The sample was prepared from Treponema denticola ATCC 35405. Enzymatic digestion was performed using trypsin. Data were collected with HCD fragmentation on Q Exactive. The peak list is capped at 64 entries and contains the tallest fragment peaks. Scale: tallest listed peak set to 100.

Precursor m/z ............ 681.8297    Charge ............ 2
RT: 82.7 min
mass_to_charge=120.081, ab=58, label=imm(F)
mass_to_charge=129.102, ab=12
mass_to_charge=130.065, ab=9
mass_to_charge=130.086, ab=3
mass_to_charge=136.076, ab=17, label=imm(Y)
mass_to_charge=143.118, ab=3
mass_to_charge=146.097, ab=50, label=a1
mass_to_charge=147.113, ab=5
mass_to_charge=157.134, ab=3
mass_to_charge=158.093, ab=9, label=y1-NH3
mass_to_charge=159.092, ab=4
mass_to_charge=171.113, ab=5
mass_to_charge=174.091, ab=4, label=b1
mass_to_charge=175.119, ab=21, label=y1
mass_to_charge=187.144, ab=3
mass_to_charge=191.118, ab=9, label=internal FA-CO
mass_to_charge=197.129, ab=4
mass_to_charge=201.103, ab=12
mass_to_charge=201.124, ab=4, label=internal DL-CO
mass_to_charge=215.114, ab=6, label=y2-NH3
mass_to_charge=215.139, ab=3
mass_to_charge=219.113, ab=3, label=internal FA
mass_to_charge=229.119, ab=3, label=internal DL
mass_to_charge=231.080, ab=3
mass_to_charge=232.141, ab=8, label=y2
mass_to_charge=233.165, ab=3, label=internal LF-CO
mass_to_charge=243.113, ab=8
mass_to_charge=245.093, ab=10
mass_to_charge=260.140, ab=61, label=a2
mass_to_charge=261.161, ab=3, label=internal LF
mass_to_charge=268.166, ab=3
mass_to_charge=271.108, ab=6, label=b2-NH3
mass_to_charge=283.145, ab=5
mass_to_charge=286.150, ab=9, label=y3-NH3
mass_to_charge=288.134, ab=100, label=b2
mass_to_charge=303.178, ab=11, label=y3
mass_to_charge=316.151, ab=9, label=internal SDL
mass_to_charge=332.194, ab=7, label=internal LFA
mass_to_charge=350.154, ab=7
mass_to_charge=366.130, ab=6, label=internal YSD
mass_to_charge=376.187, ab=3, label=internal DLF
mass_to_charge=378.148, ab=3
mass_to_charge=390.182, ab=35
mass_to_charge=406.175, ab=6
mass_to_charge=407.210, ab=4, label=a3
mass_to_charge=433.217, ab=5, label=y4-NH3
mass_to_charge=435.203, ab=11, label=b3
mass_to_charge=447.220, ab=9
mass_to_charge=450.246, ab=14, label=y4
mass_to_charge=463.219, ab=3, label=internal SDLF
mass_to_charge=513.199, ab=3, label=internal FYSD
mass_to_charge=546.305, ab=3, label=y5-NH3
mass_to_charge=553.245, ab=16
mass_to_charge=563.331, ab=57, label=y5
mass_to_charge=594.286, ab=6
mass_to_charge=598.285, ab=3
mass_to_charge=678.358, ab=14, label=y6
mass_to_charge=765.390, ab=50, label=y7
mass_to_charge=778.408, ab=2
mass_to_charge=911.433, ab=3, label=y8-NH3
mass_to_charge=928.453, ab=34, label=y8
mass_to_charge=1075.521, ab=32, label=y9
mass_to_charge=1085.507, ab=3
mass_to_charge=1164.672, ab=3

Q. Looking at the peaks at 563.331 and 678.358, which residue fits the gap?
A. They sit 115.027 apart, and that matches aspartate (D) (residue mass 115.027).

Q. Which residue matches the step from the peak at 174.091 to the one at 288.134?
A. The gap comes to 114.043. The residue that fits is asparagine (N), residue mass 114.043.

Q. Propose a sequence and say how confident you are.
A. (+26.02)-FNFYSDLFAGR, probability 90%

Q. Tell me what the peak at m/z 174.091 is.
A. Ion: b1. m/z: 174.091. Corresponds to the first residue (F), charge 1+.